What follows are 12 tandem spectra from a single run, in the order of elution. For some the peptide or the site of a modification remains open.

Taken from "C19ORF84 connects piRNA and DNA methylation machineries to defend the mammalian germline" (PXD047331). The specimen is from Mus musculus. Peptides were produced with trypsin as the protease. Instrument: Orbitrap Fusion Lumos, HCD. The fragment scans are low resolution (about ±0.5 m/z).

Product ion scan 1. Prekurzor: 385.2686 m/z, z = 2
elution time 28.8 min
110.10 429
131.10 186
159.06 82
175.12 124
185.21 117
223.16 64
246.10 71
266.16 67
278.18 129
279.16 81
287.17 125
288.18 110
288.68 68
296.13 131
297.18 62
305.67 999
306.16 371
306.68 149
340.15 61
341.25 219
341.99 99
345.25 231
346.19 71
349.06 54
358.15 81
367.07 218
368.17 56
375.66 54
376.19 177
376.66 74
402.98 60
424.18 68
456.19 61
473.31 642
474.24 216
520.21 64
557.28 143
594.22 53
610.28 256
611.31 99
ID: no peptide assigned

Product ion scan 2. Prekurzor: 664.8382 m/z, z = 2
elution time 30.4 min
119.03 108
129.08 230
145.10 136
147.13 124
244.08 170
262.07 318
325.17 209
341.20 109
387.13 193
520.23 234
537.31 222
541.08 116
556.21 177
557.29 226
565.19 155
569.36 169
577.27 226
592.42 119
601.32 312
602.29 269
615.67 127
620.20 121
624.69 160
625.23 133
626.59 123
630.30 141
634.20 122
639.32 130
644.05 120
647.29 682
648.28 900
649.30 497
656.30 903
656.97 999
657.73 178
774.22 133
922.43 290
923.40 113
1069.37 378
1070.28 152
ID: no confident match

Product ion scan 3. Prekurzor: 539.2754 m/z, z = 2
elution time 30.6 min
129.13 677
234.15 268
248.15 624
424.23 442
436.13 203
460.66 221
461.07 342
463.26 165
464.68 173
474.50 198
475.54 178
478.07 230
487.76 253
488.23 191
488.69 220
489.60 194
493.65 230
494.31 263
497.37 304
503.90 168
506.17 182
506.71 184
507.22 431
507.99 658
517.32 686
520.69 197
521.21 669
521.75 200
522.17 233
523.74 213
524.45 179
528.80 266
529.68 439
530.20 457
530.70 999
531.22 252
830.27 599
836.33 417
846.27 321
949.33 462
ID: KIEQDTDTK
How sure: 0.55
Fragment matches:
129.13 677 y(1)-H2O
234.15 268 unassigned
248.15 624 y(2)
424.23 442 unassigned
436.13 203 unassigned
460.66 221 unassigned
461.07 342 unassigned
463.26 165 unassigned
464.68 173 unassigned
474.50 198 unassigned
475.54 178 unassigned
478.07 230 unassigned
487.76 253 unassigned
488.23 191 unassigned
488.69 220 unassigned
489.60 194 unassigned
493.65 230 unassigned
494.31 263 unassigned
497.37 304 unassigned
503.90 168 unassigned
506.17 182 unassigned
506.71 184 unassigned
507.22 431 unassigned
507.99 658 unassigned
517.32 686 unassigned
520.69 197 unassigned
521.21 669 unassigned
521.75 200 unassigned
522.17 233 unassigned
523.74 213 unassigned
524.45 179 unassigned
528.80 266 unassigned
529.68 439 unassigned
530.20 457 precursor-H2O(2+)
530.70 999 unassigned
531.22 252 unassigned
830.27 599 b(7)
836.33 417 y(7)
846.27 321 unassigned
949.33 462 y(8)

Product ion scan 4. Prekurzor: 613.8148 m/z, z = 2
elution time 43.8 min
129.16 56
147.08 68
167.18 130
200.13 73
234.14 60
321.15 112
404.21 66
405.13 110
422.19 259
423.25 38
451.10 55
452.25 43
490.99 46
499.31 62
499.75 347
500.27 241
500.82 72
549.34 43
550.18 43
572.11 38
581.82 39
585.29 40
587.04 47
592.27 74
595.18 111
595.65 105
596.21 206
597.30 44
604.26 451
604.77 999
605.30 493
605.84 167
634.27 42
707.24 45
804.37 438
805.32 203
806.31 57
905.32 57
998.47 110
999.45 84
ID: not identified

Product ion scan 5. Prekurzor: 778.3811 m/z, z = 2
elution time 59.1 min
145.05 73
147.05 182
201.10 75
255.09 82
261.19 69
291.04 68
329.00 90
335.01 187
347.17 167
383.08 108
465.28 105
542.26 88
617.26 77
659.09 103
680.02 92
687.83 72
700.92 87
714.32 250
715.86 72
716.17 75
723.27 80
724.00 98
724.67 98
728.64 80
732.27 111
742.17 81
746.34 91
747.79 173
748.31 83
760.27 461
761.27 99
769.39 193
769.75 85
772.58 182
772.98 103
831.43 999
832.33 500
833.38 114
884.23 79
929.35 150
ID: unidentified

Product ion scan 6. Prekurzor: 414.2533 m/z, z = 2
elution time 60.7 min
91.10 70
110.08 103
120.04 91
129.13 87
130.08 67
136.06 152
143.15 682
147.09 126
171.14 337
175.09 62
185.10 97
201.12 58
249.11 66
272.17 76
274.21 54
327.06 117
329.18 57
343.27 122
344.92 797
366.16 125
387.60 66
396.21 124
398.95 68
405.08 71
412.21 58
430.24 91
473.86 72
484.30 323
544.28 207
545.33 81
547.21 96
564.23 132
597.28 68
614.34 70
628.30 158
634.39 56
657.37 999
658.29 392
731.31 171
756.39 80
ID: AVLNSPVK
How sure: 0.95
Fragment matches:
91.10 70 unassigned
110.08 103 unassigned
120.04 91 unassigned
129.13 87 y(1)-H2O
130.08 67 unassigned
136.06 152 unassigned
143.15 682 a(2)
147.09 126 y(1)
171.14 337 b(2)
175.09 62 unassigned
185.10 97 unassigned
201.12 58 unassigned
249.11 66 unassigned
272.17 76 unassigned
274.21 54 unassigned
327.06 117 unassigned
329.18 57 y(6)(2+)
343.27 122 y(3)
344.92 797 unassigned
366.16 125 unassigned
387.60 66 unassigned
396.21 124 unassigned
398.95 68 unassigned
405.08 71 unassigned
412.21 58 y(4)-H2O
430.24 91 y(4)
473.86 72 unassigned
484.30 323 unassigned
544.28 207 y(5)
545.33 81 y(5) M+1
547.21 96 unassigned
564.23 132 b(6)-H2O
597.28 68 unassigned
614.34 70 unassigned
628.30 158 unassigned
634.39 56 unassigned
657.37 999 y(6)
658.29 392 y(6) M+1
731.31 171 unassigned
756.39 80 y(7)

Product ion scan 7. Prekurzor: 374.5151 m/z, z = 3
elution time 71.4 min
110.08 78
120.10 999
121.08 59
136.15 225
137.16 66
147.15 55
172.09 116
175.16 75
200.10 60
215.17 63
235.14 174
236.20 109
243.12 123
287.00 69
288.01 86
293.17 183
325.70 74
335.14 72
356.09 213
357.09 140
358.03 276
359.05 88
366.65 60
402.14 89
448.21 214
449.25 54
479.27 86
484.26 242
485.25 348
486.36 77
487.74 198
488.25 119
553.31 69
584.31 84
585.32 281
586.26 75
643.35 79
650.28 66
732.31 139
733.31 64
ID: FGNAFHLC[+57.0215]R
How sure: 0.98
Fragment matches:
110.08 78 immonium H
120.10 999 immonium F
121.08 59 unassigned
136.15 225 unassigned
137.16 66 unassigned
147.15 55 unassigned
172.09 116 unassigned
175.16 75 y(1)
200.10 60 unassigned
215.17 63 unassigned
235.14 174 unassigned
236.20 109 unassigned
243.12 123 unassigned
287.00 69 unassigned
288.01 86 unassigned
293.17 183 y(4)(2+)
325.70 74 y(8)(3+)
335.14 72 y(2)
356.09 213 unassigned
357.09 140 unassigned
358.03 276 unassigned
359.05 88 unassigned
366.65 60 y(5)(2+)
402.14 89 y(6)(2+)
448.21 214 y(3)
449.25 54 y(3) M+1
479.27 86 unassigned
484.26 242 unassigned
485.25 348 unassigned
486.36 77 unassigned
487.74 198 y(8)(2+)
488.25 119 unassigned
553.31 69 unassigned
584.31 84 unassigned
585.32 281 y(4)
586.26 75 y(4) M+1
643.35 79 unassigned
650.28 66 unassigned
732.31 139 y(5)
733.31 64 y(5) M+1

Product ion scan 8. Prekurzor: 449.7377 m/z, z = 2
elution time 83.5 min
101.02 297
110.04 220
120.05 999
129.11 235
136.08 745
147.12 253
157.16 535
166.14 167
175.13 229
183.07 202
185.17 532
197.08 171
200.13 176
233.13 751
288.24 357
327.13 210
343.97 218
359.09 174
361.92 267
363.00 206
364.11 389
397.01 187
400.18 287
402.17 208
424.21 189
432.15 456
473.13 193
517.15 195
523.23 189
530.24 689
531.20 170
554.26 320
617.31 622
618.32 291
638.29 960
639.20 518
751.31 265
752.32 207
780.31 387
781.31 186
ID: unidentified

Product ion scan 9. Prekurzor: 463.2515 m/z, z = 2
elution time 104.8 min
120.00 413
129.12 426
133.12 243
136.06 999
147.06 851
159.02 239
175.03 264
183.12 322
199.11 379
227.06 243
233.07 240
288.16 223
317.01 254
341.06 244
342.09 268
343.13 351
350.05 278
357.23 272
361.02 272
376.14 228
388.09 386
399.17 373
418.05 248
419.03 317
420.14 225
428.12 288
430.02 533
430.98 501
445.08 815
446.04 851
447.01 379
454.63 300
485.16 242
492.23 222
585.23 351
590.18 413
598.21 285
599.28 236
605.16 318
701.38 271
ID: unidentified

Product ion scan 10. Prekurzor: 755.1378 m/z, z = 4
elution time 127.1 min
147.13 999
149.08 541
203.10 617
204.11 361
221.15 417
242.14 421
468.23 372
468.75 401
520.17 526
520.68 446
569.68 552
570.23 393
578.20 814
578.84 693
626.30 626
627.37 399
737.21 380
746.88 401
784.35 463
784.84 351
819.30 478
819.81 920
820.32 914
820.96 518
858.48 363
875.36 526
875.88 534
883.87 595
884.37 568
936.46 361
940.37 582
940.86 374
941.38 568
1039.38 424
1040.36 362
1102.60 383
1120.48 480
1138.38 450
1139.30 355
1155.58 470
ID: QRPM[+15.9949]FM[+15.9949]SEVIQAYETLHANLPPTLAK
How sure: 0.85
Fragment matches:
147.13 999 y(1)
149.08 541 unassigned
203.10 617 unassigned
204.11 361 unassigned
221.15 417 unassigned
242.14 421 unassigned
468.23 372 unassigned
468.75 401 unassigned
520.17 526 b(8)(2+)
520.68 446 unassigned
569.68 552 b(9)(2+)
570.23 393 unassigned
578.20 814 unassigned
578.84 693 unassigned
626.30 626 y(6)
627.37 399 unassigned
737.21 380 unassigned
746.88 401 unassigned
784.35 463 y(14)(2+)
784.84 351 unassigned
819.30 478 unassigned
819.81 920 y(15)(2+)
820.32 914 unassigned
820.96 518 unassigned
858.48 363 unassigned
875.36 526 unassigned
875.88 534 unassigned
883.87 595 y(16)(2+)
884.37 568 unassigned
936.46 361 unassigned
940.37 582 y(17)(2+)
940.86 374 unassigned
941.38 568 unassigned
1039.38 424 b(8)
1040.36 362 unassigned
1102.60 383 unassigned
1120.48 480 unassigned
1138.38 450 b(9)
1139.30 355 b(9) M+1
1155.58 470 unassigned

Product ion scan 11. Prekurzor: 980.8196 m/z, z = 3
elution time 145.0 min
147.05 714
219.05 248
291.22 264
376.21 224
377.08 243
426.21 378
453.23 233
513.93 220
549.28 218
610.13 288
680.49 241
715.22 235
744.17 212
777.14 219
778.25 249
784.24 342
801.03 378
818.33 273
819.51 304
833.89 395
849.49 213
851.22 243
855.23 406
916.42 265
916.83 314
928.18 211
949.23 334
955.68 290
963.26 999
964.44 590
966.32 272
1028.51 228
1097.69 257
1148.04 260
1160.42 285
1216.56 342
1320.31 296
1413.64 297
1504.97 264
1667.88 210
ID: none found

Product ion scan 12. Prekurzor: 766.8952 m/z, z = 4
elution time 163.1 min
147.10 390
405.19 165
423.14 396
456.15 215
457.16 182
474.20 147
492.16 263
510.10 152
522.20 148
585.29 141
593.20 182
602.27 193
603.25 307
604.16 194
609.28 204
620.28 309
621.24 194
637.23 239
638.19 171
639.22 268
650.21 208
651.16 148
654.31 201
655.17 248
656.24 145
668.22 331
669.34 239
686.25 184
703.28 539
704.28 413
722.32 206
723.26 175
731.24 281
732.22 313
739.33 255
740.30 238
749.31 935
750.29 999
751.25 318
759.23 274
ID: not identified